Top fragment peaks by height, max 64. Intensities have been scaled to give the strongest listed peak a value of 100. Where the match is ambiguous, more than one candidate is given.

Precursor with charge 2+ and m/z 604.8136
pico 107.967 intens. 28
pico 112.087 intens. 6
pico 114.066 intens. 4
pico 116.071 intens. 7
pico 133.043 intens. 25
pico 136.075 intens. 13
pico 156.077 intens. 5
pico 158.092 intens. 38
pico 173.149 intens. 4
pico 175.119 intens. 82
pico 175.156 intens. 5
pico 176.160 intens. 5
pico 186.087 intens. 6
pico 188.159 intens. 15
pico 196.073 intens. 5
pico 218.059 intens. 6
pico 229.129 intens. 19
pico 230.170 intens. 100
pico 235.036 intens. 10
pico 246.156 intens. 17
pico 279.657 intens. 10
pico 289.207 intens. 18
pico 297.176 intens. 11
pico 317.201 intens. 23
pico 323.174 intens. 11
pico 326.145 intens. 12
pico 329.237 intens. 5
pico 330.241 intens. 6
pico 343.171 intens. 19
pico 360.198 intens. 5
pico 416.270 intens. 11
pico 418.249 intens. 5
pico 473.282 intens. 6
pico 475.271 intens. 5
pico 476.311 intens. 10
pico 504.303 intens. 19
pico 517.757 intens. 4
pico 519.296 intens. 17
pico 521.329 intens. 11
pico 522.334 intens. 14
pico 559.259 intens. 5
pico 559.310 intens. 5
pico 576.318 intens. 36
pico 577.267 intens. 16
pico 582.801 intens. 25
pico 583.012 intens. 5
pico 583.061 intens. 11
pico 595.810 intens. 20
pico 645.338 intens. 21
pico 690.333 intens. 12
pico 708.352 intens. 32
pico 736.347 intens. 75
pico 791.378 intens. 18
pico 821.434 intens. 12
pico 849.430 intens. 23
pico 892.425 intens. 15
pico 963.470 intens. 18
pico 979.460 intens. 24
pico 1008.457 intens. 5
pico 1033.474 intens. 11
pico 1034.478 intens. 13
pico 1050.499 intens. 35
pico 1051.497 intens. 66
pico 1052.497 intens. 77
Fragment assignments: y1 +R (175.119) | y2 +A (246.156) | y3 +N (360.198) | y4 +L (473.282) | y6 +GC(cam) (690.333) | y7 +T (791.378) | y8 +T (892.425) | b1 +(tmt)-S (317.201) | b2 +T (418.249) | b3 +T (519.296) | b4 +G (576.318) | b5 +C(cam) (736.347) | b6 +L (849.430) | b7 +N (963.470) | y1-NH3 (158.092) | y2-NH3 (229.129) | y3-NH3 (343.171) | a1 (289.207) | a5 (708.352) | a6 (821.434) | prec-H2O^2 (595.810) | imm. R-NH3 (112.087) | imm. C(cam) (133.043) | tag ion (230.170)
Putative peptide: (tmt)-STTGC(cam)LNAR (0.99)
Mods: a TMT 6/10/11-plex tag on the N-terminus and carbamidomethylation on C5 | Elemental formula: C45[13C]4H86N15[15N]O17S | Monoisotopic mass: 1207.6182 Da | Error: -4.6 ppm | Backbone bonds with an ion: 8 of 8 | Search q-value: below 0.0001 | Organism: Mus musculus | Neutral mass: 1207.613 Da

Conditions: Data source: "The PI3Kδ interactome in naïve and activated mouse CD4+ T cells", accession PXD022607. Biological source: Mus musculus. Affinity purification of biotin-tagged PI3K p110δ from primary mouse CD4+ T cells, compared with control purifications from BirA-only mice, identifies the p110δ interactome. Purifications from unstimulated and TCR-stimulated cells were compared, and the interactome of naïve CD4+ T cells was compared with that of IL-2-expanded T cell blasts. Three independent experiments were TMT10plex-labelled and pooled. Recorded for this sample: material: CD4+ T cell blasts; extract: streptavidin affinity purification; mixed: p110δ-AviTag vs control pull-down, unstimulated vs TCR-stimulated. The digest was prepared with trypsin. How were the spectra acquired? On Q Exactive Plus, using HCD.